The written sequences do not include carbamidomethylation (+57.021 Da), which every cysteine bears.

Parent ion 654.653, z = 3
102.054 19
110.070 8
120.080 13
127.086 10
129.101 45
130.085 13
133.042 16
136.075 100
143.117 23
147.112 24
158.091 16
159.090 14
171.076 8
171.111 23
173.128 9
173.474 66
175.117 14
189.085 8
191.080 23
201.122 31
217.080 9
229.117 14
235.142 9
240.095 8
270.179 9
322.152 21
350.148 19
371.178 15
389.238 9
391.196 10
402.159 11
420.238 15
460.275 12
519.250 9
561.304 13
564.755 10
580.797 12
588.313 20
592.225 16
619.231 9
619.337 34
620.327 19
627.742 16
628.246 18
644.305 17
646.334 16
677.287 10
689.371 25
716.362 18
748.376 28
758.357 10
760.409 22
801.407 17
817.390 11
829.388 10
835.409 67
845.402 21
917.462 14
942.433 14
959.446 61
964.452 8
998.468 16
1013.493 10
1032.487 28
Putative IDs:
1. VAVYQQSSTYSEAQSSVK, secure, 99%
Elemental formula: C84H132N22O32
Monoisotopic mass: 1960.9378 Da
Intensity explained: 39%
Bonds covered: 9 of 17
From protein: Collagen alpha-6(VI) chain (H4Q32_017381, A0ABQ8LZM1)
Location: 2053-2070
Taxon: Labeo rohita
Measured neutral mass: 1960.937 Da
Residues the ladder does not order: V1-A2, Y4-Q5, Q6-T9, A13-Q14, S15-V17
Labelled peaks: 102.05 is immonium E, 129.10 is y1-18, 130.09 is y1-17, 136.08 is immonium Y, 143.12 is a2, 147.11 is y1, 171.11 is b2, 270.18 is b3, 391.20 is internal VYQ, 420.24 is y4, 519.25 is internal VYQQ, 561.30 is b5, 619.34 is y6, 748.38 is y7, 817.39 is y8-18, 835.41 is y8, 845.40 is b8-18, 998.47 is y9

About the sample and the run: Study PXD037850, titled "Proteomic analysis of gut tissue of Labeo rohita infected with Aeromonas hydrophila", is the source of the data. Source organism: Labeo rohita. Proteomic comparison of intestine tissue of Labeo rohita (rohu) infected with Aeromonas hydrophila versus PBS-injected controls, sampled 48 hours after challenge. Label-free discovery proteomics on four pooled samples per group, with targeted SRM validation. Sample conditions: material: intestine tissue; treatment: vehicle (PBS injection); time: 48 hours post infection. Protease: trypsin. MS instrument: Orbitrap Fusion | fragmentation: HCD.